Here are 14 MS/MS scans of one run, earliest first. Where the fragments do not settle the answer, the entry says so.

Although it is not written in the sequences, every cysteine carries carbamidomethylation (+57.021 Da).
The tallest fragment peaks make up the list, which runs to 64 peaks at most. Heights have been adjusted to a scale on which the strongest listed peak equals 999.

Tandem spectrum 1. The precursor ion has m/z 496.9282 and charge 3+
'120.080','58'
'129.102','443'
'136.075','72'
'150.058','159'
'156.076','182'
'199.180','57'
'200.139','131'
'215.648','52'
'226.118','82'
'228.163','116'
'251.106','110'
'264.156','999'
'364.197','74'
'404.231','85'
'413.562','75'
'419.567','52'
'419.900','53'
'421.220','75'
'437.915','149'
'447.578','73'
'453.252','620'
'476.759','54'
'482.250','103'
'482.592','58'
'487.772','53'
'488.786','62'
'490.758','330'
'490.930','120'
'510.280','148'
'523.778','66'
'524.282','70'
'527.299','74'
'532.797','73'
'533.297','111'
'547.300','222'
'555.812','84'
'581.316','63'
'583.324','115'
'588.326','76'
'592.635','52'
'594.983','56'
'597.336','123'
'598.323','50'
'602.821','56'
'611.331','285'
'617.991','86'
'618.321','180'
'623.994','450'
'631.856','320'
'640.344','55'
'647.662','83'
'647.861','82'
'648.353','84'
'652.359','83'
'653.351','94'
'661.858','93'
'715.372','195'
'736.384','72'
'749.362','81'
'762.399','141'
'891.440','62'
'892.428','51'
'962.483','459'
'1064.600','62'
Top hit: RRVDAENRLQTM - 0.99
Elemental formula: C59H105N23O20S; Monoisotopic mass: 1487.7627 Da; Intensity explained: 40%; Bond coverage: 7 of 11; Organism: Homo sapiens; Neutral mass: 1487.763 Da; Peptide ends: one end was not made by the enzyme; Order taken from the database: R1-D4, R8-L9
Assigned peaks: 150.06 is y_1; 251.11 is y_2; 264.16 is b_4++; 364.20 is b_6++; 421.22 is b_7++; 490.76 is b_8-NH3++; 490.93 is p-H2O+++; 510.28 is b_4-NH3; 527.30 is b_4; 547.30 is b_9-NH3++; 555.81 is b_9++; 581.32 is b_5-NH3; 611.33 is b_10-NH3++; 648.35 is y_5; 661.86 is b_11-NH3++; 762.40 is y_6; 891.44 is y_7; 962.48 is y_8

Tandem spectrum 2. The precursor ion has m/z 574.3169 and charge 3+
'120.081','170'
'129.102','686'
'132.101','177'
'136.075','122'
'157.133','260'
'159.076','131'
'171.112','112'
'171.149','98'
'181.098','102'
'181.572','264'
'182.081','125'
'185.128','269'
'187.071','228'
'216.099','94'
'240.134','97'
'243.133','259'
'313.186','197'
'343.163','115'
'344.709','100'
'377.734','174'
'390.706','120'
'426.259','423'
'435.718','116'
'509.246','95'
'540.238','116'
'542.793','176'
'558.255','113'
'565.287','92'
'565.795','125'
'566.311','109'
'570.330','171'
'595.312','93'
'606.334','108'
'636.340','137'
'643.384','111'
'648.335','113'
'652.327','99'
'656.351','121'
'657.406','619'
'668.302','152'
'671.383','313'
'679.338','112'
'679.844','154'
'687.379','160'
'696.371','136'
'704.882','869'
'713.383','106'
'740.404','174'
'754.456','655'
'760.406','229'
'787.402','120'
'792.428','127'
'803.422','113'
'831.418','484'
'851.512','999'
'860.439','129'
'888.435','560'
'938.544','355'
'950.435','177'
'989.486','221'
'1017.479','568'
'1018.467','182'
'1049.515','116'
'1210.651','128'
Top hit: LAQPTGSQSPPPGSKRL - 0.99
Elemental formula: C74H125N23O24; Monoisotopic mass: 1719.9268 Da; Intensity explained: 41%; Bond coverage: 9 of 16; Organism: Homo sapiens; Neutral mass: 1719.929 Da; Peptide ends: one end was not made by the enzyme; Order taken from the database: L1-A2, G6-Q8, P12-R16
Assigned peaks: 132.10 is y_1; 157.13 is a_2; 185.13 is b_2; 313.19 is b_3; 343.16 is internal PTGS; 377.73 is y_7++; 426.26 is y_8++; 558.26 is internal PTGSQS; 656.35 is y_13++; 657.41 is y_6; 696.37 is y_14-NH3++; 704.88 is y_14++; 754.46 is y_7; 760.41 is y_15-NH3++; 851.51 is y_8; 938.54 is y_9; 1210.65 is y_12

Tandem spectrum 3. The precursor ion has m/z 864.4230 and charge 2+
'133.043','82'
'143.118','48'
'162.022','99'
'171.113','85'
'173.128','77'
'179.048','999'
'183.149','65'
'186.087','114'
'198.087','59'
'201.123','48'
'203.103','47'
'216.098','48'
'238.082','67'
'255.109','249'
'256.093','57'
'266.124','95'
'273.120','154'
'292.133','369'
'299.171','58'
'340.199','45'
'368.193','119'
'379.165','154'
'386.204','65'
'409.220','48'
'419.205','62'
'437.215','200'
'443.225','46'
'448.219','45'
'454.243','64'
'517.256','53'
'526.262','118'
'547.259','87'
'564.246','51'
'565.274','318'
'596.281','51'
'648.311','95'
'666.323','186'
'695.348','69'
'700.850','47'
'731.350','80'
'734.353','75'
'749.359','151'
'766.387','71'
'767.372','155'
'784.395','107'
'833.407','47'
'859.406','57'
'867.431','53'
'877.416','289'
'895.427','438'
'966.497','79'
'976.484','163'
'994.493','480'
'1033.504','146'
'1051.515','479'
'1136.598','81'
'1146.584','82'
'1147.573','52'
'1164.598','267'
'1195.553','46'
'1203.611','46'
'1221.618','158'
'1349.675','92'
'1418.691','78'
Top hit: EAVHQTTQVGLGQSLC - 0.99
Elemental formula: C71H118N22O26S; Monoisotopic mass: 1726.8308 Da; Intensity explained: 87%; Bond coverage: 12 of 15; Organism: Homo sapiens; Neutral mass: 1726.831 Da; Peptide ends: one end was not made by the enzyme; Order taken from the database: E1-H4
Assigned peaks: 133.04 is imm(C(cam)); 143.12 is internal AV-CO; 171.11 is internal AV; 173.13 is internal SL-CO; 179.05 is y_1; 186.09 is internal GQ; 198.09 is internal QS-H2O; 201.12 is internal SL; 203.10 is internal TT; 216.10 is internal QS; 255.11 is internal GQS-H2O; 266.12 is internal HQ; 273.12 is internal GQS; 292.13 is y_2; 299.17 is internal LGQ; 379.17 is y_3; 386.20 is internal TQVG; 409.22 is a_4; 419.21 is b_4-H2O; 437.22 is b_4; 448.22 is b_8++; 517.26 is b_10-H2O++; 526.26 is b_10++; 547.26 is b_5-H2O; 564.25 is y_5; 565.27 is b_5; 648.31 is b_6-H2O; 666.32 is b_6; 734.35 is y_7; 749.36 is b_7-H2O; 766.39 is b_15-H2O++; 767.37 is b_7; 833.41 is y_8; 867.43 is a_8; 877.42 is b_8-H2O; 895.43 is b_8; 966.50 is a_9; 976.48 is b_9-H2O; 994.49 is b_9; 1033.50 is b_10-H2O; 1051.52 is b_10; 1146.58 is b_11-H2O; 1147.57 is b_11-NH3; 1164.60 is b_11; 1203.61 is b_12-H2O; 1221.62 is b_12; 1349.68 is b_13; 1418.69 is b_14-H2O

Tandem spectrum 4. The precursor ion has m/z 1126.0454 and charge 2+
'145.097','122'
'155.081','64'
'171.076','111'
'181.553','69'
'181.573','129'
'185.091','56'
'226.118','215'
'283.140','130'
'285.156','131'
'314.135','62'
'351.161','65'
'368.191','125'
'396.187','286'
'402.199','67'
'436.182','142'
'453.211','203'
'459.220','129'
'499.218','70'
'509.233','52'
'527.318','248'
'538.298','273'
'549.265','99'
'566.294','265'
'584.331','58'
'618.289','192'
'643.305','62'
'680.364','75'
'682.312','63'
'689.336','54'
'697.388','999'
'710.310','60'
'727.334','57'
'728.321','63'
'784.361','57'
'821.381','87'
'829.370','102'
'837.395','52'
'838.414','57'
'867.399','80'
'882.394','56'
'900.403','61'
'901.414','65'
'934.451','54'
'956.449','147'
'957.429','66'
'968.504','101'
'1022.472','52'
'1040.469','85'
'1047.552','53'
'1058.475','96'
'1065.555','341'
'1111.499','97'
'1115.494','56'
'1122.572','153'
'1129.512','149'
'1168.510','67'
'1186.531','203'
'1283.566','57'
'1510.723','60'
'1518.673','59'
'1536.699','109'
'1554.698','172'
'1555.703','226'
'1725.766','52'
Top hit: unassigned
Neutral mass: 2250.076 Da

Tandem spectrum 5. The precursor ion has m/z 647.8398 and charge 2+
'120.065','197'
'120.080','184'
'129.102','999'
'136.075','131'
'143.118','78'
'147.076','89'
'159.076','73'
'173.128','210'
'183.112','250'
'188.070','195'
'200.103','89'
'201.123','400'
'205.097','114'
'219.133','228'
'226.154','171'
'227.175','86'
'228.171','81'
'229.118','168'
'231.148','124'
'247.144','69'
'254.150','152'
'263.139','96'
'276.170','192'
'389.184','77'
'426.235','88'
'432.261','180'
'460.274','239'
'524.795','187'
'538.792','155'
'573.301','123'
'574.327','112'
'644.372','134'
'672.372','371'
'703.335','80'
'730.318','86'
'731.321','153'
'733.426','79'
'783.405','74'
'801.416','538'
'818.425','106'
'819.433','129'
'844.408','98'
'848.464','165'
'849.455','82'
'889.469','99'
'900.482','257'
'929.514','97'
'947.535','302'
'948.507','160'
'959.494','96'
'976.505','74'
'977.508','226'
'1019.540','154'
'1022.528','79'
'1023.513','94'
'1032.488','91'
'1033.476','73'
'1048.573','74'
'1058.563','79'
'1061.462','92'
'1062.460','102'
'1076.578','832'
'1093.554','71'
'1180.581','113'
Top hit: ISASSDTTVKVW picked at isotope +1 - 0.99
Elemental formula: C57H92N14O20; Monoisotopic mass: 1292.6612 Da; Intensity explained: 18%; Bond coverage: 7 of 11; Organism: Homo sapiens; Neutral mass: 1293.665 Da (M+1 peak); Order taken from the database: T7-V9, K10-V11
Assigned peaks: 173.13 is a_2; 183.11 is b_2-H2O; 201.12 is b_2; 205.10 is y_1; 254.15 is b_3-H2O; 432.26 is y_3; 733.43 is y_6; 844.41 is b_9-H2O; 848.46 is y_7; 1022.53 is y_9; 1093.55 is y_10; 1180.58 is y_11

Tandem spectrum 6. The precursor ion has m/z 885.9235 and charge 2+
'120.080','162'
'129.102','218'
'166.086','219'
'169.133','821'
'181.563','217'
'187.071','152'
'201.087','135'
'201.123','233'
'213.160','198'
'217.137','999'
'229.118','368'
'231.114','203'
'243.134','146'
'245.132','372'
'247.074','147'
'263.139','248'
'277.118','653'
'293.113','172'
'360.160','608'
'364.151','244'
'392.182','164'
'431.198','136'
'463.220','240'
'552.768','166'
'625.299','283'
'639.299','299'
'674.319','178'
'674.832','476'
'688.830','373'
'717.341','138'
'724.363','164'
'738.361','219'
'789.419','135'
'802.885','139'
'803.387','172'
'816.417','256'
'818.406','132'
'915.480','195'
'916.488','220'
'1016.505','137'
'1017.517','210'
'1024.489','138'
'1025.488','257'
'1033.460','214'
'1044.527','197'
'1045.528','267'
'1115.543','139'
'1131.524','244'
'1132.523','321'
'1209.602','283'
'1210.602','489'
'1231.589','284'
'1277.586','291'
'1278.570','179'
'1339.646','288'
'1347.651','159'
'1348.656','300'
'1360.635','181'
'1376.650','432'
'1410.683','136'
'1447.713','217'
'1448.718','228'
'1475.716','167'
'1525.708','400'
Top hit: LMDAEGKSRGCAVVEF picked at isotope +2 - 0.80
Neutral mass: 1769.832 Da (M+2 peak)
Assigned peaks: 120.08 is imm(F); 166.09 is y_1; 217.14 is a_2; 245.13 is b_2; 277.12 is y_2-H2O; 360.16 is b_3; 431.20 is b_4; 1017.52 is a_10; 1024.49 is y_9; 1025.49 is y_9 isotope; 1045.53 is b_10; 1209.60 is y_11; 1210.60 is y_11 isotope

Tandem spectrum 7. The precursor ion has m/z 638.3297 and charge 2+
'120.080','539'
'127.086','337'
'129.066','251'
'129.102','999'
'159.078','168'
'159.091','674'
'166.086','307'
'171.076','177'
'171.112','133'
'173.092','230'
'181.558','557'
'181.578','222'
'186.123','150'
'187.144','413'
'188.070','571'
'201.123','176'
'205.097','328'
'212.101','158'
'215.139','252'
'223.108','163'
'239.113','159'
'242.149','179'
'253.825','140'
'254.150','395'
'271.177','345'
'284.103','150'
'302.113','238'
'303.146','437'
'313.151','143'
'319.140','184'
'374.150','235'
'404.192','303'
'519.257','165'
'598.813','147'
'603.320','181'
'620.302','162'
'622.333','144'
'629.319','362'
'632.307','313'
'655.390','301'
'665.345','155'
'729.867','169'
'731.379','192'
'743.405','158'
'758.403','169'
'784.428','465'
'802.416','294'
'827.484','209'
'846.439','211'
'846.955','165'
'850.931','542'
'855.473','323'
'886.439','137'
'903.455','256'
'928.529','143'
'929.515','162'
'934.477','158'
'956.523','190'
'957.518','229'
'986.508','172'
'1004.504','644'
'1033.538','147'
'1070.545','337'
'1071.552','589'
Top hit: ASRVLQEATNW picked at isotope +1 - 0.99
Elemental formula: C55H87N17O18; Monoisotopic mass: 1273.6415 Da; Intensity explained: 25%; Bond coverage: 6 of 10; Organism: Homo sapiens; Neutral mass: 1274.645 Da (M+1 peak); Order taken from the database: A1-S2, R3-Q6
Assigned peaks: 159.08 is b_2; 159.09 is imm(W); 205.10 is y_1; 302.11 is y_2-NH3; 319.14 is y_2; 629.32 is p-NH3++; 655.39 is b_6; 784.43 is b_7; 855.47 is b_8; 956.52 is b_9; 957.52 is b_9 isotope; 1070.55 is b_10; 1071.55 is b_10 isotope

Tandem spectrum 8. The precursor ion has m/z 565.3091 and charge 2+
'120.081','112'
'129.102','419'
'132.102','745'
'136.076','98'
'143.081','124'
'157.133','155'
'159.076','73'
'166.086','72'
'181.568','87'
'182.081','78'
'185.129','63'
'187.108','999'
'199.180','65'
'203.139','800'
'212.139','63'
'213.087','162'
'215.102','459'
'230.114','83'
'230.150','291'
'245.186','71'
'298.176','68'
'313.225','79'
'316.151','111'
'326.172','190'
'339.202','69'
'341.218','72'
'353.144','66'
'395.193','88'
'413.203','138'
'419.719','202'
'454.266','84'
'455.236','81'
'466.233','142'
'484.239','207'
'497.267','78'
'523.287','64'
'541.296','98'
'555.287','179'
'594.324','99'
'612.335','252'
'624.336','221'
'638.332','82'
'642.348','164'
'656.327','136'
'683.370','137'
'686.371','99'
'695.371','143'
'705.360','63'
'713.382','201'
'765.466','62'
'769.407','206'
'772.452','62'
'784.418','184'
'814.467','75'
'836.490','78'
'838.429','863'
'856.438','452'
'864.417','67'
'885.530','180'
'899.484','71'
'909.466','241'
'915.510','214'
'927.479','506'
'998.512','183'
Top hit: DVTKPDLSAAL - 0.99
Elemental formula: C49H84N12O18; Monoisotopic mass: 1128.6027 Da; Intensity explained: 67%; Bond coverage: 9 of 10; Organism: Homo sapiens; Neutral mass: 1128.604 Da; Peptide ends: one end was not made by the enzyme; Order taken from the database: D1-V2
Assigned peaks: 132.10 is y_1; 143.08 is internal AA; 159.08 is internal SA; 185.13 is y_2-H2O; 187.11 is a_2; 203.14 is y_2; 212.14 is internal TK-H2O; 213.09 is internal PD; 215.10 is b_2; 230.11 is internal SAA; 230.15 is internal TK; 316.15 is b_3; 326.17 is internal PDL; 413.20 is internal PDLS; 419.72 is b_8-H2O++; 454.27 is internal KPDL; 455.24 is b_9-H2O++; 484.24 is internal PDLSA; 523.29 is b_5-H2O; 541.30 is b_5; 656.33 is b_6; 686.37 is y_7; 769.41 is b_7; 814.47 is y_8; 838.43 is b_8-H2O; 856.44 is b_8; 899.48 is a_9; 909.47 is b_9-H2O; 915.51 is y_9; 927.48 is b_9; 998.51 is b_10

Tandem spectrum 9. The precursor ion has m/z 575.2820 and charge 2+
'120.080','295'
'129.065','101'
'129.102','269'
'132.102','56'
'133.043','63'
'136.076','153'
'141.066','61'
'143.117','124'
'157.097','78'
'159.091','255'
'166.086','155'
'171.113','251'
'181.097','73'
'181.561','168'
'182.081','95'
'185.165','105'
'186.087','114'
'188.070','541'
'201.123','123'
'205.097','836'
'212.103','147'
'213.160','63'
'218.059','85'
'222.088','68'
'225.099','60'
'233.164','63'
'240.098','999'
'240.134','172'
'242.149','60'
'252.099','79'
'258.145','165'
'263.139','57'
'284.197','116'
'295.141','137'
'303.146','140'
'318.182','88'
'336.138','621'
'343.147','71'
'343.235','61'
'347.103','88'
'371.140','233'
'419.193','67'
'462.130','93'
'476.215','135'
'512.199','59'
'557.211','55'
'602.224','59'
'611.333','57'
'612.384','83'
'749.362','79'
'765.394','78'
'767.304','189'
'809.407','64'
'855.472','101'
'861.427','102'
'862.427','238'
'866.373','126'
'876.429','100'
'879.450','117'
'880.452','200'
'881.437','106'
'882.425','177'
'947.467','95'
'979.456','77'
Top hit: AVLVGYDEHF - 0.90
Elemental formula: C54H76N12O16; Monoisotopic mass: 1148.5502 Da; Intensity explained: 16%; Bond coverage: 5 of 9; Organism: Homo sapiens; Neutral mass: 1148.549 Da; Peptide ends: one end was not made by the enzyme; Order taken from the database: A1-V2, G5-E8
Assigned peaks: 120.08 is imm(F); 136.08 is imm(Y); 143.12 is a_2; 166.09 is y_1; 171.11 is b_2; 284.20 is b_3; 303.15 is y_2; 767.30 is y_6; 866.37 is y_7; 979.46 is y_8

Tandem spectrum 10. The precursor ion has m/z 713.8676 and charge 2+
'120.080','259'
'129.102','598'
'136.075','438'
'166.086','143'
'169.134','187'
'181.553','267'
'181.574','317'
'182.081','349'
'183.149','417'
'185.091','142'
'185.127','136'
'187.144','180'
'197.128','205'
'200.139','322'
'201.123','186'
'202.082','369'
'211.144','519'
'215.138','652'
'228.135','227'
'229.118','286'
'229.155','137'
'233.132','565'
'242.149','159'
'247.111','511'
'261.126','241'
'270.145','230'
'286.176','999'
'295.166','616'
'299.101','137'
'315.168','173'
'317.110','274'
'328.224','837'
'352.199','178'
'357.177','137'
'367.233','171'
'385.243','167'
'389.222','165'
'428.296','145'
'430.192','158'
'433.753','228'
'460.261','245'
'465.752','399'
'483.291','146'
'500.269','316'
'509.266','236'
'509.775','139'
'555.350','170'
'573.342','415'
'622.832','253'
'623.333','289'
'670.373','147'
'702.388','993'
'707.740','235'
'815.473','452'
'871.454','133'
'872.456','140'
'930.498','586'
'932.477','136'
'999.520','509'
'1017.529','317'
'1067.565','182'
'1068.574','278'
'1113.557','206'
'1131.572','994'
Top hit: M[Oxidation]IKALELDSNLY picked at isotope +1 - 0.99
Elemental formula: C63H104N14O21S; Monoisotopic mass: 1424.7221 Da; Intensity explained: 54%; Bond coverage: 10 of 11; Organism: Homo sapiens; Neutral mass: 1425.721 Da (M+1 peak); Order taken from the database: M1-I2
Assigned peaks: 136.08 is imm(Y); 182.08 is y_1; 185.13 is internal AL; 197.13 is b_2-CH4SO; 200.14 is internal KA; 201.12 is internal LD-CO; 202.08 is internal SN; 228.14 is internal NL; 229.12 is internal LD; 233.13 is a_2; 261.13 is b_2; 295.17 is y_2; 299.10 is internal DSN-H2O; 315.17 is internal SNL; 317.11 is internal DSN; 389.22 is b_3; 430.19 is internal LDSN; 460.26 is b_4; 465.75 is b_8++; 500.27 is b_9-H2O++; 509.27 is b_9++; 573.34 is b_5; 622.83 is b_11++; 623.33 is b_11++ isotope; 702.39 is b_6; 815.47 is b_7; 930.50 is b_8; 999.52 is b_9-H2O; 1017.53 is b_9; 1113.56 is b_10-H2O; 1131.57 is b_10

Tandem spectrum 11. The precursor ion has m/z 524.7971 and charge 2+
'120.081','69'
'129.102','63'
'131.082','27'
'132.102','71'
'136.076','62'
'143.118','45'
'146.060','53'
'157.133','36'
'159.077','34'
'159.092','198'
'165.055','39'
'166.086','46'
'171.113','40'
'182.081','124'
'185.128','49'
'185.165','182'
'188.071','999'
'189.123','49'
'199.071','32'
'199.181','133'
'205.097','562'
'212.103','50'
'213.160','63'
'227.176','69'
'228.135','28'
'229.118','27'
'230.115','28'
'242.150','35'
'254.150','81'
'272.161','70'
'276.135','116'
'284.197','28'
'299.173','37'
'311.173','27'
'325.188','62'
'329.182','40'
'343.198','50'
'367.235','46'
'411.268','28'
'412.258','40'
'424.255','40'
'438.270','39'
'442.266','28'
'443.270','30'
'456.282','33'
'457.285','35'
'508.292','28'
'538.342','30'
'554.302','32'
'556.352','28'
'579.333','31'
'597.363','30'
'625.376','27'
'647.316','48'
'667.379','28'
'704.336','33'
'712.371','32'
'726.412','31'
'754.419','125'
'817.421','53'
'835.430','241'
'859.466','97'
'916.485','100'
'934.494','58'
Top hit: LVLRDFDGL picked at isotope +1 - 0.99
Elemental formula: C48H78N12O14; Monoisotopic mass: 1046.5760 Da; Intensity explained: 21%; Bond coverage: 5 of 8; Organism: Homo sapiens; Neutral mass: 1047.580 Da (M+1 peak); Order taken from the database: L3-D5, F6-D7
Assigned peaks: 120.08 is imm(F); 132.10 is y_1; 171.11 is y_2-H2O; 185.17 is a_2; 189.12 is y_2; 213.16 is b_2; 597.36 is b_5; 704.34 is y_6-H2O; 817.42 is y_7-H2O; 835.43 is y_7; 859.47 is b_7; 916.49 is b_8; 934.49 is y_8

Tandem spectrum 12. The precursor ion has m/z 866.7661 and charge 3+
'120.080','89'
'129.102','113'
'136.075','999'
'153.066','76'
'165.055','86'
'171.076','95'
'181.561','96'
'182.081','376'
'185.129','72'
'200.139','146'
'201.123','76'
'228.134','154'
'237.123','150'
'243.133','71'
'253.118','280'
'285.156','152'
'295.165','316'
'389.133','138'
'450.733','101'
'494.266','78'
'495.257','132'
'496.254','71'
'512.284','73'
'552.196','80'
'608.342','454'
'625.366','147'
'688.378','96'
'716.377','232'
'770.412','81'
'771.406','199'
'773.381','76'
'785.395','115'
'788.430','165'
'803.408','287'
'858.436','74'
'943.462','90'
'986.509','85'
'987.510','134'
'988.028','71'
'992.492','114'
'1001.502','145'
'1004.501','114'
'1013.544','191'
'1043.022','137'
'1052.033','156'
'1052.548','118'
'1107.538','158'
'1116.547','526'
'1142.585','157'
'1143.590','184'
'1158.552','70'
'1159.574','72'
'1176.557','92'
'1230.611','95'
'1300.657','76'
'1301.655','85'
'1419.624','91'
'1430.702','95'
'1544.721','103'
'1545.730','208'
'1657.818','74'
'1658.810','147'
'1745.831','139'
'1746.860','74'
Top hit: TVERMVSPIESAEDLSKQTEIAY picked at isotope +2 - 0.85; alternatively TVERMVSPIESAEDLSKQ[Deamidated]TEIAY picked at isotope +1 - 0.15
The extra dalton could be deamidation or an isotope peak.
Elemental formula: C111H182N28O41S; Monoisotopic mass: 2595.2738 Da; Intensity explained: 42%; Bond coverage: 11 of 22; Organism: Homo sapiens; Neutral mass: 2597.276 Da (M+2 peak); Order taken from the database: T1-V2, E3-V6, S11-A12, E13-D14, S16-I21
Assigned peaks under the best match: 136.08 is imm(Y); 182.08 is y_1; 201.12 is b_2; 253.12 is y_2; 450.73 is b_8++; 688.38 is a_6; 716.38 is b_6; 785.40 is b_7-H2O; 803.41 is b_7; 992.49 is b_18-NH3++; 1013.54 is b_9; 1107.54 is b_20-NH3++; 1142.59 is b_10; 1143.59 is b_10 isotope; 1300.66 is b_12; 1301.66 is b_12 isotope; 1544.72 is b_14; 1545.73 is b_14 isotope; 1657.82 is b_15; 1658.81 is b_15 isotope

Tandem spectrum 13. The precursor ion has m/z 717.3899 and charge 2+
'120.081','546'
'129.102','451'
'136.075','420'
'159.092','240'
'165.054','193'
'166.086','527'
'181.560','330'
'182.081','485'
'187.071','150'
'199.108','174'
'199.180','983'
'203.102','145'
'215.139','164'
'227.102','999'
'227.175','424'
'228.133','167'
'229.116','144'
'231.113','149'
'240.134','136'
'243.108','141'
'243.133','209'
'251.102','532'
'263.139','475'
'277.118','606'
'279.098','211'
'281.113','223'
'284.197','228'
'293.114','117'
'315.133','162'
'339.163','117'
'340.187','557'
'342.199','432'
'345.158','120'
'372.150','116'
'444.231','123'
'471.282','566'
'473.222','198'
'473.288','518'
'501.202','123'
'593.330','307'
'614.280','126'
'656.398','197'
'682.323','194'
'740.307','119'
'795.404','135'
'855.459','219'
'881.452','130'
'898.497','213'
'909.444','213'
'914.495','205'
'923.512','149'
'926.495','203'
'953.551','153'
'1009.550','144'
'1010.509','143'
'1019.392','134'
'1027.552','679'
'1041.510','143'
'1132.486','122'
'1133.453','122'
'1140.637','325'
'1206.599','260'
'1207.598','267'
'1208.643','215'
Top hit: LLDAEANIKIADF picked at isotope +1 - 0.85
Elemental formula: C65H105N15O21; Monoisotopic mass: 1431.7609 Da; Intensity explained: 22%; Bond coverage: 5 of 12; Organism: Homo sapiens; Neutral mass: 1432.765 Da (M+1 peak); Order taken from the database: A4-I8, K9-A11
Assigned peaks: 120.08 is imm(F); 166.09 is y_1; 199.18 is a_2; 227.18 is b_2; 281.11 is y_2; 342.20 is b_3; 593.33 is y_5; 1206.60 is y_11; 1207.60 is y_11 isotope

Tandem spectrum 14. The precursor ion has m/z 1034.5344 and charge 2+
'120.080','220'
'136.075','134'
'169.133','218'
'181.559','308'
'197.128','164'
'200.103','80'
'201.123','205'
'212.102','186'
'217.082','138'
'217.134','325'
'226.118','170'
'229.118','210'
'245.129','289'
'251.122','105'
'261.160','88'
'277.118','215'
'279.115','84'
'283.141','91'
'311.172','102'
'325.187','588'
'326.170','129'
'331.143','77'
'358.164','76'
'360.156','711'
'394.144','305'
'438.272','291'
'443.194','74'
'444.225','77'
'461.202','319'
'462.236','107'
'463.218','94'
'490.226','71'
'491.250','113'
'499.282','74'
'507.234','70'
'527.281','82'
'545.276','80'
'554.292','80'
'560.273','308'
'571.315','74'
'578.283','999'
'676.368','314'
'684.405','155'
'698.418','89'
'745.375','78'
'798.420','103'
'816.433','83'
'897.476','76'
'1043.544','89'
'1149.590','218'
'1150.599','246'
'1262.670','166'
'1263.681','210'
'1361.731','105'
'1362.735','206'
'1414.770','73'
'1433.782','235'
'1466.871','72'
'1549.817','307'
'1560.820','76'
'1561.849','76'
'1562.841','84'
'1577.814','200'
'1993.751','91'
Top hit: FMDLQAVLPRELYPVEF picked at isotope +1 - 0.90
Elemental formula: C98H147N21O26S; Monoisotopic mass: 2066.0547 Da; Intensity explained: 22%; Bond coverage: 7 of 16; Organism: Homo sapiens; Neutral mass: 2067.054 Da (M+1 peak); Order taken from the database: F1-M2, Q5-A6, P9-Y13, P14-F17
Assigned peaks: 120.08 is imm(F); 136.08 is imm(Y); 251.12 is a_2; 277.12 is y_2-H2O; 279.12 is b_2; 394.14 is b_3; 491.25 is y_4; 507.23 is b_4; 1149.59 is y_9; 1150.60 is y_9 isotope; 1262.67 is y_10; 1263.68 is y_10 isotope; 1361.73 is y_11; 1362.74 is y_11 isotope; 1414.77 is y_12-H2O; 1560.82 is y_13

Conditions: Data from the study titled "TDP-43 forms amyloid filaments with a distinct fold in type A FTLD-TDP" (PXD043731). The material is from Homo sapiens. Protease for the digest: chymotrypsin. The instrument in this experiment was Orbitrap Eclipse; ions were fragmented by HCD.